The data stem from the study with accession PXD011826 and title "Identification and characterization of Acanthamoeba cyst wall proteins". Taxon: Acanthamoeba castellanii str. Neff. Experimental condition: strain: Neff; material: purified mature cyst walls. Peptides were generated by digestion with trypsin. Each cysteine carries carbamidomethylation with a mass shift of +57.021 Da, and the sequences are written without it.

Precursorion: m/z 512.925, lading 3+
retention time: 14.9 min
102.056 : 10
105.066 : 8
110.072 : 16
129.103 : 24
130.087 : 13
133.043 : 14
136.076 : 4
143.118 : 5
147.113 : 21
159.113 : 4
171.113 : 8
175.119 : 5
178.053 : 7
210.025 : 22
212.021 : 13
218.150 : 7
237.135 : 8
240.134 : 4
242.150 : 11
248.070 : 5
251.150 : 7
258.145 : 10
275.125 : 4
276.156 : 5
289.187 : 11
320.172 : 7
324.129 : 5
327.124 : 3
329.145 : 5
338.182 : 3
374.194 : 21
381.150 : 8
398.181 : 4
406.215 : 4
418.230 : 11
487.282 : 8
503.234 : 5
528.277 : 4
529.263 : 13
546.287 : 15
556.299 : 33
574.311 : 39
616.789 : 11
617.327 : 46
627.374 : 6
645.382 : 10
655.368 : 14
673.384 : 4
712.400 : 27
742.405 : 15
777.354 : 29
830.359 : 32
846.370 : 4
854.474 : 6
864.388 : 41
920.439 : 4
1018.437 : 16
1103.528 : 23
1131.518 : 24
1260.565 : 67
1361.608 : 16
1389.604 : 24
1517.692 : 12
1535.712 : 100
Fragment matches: 147.113 (y_1); 218.150 (y_2); 289.187 (y_3); 418.230 (y_4); 546.287 (y_5); 617.327 (y_6); 777.354 (y_7); 864.388 (y_8); 237.135 (b_2); 374.194 (b_3); 487.282 (b_4); 574.311 (b_5); 673.384 (b_6); 920.439 (b_8); 129.103 (y_1-H2O); 130.087 (y_1-NH3); 528.277 (y_5-H2O); 529.263 (y_5-NH3); 846.370 (y_8-H2O); 556.299 (b_5-H2O); 655.368 (b_6-H2O); 742.405 (b_7-H2O); 645.382 (a_6); 320.172 (int HLS-H2O); 329.145 (int AQE); 338.182 (int HLS); 102.056 (E immonium); 110.072 (H immonium); 133.043 (C(cam) immonium)
Candidate: VHHLSVSCAQEAAK (very high, 99%)
Formula: C64H105N21O21S
Calculated mass: 1535.7515 Da
Bond coverage: 12 of 13
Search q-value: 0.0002
Protein: NAD-dependent epimerase/dehydratase domain-containing protein (ACA1_208450, L8GYD3)
Residues: 103-116
Organism: Acanthamoeba castellanii
Residues whose order the peaks leave open: V1-H2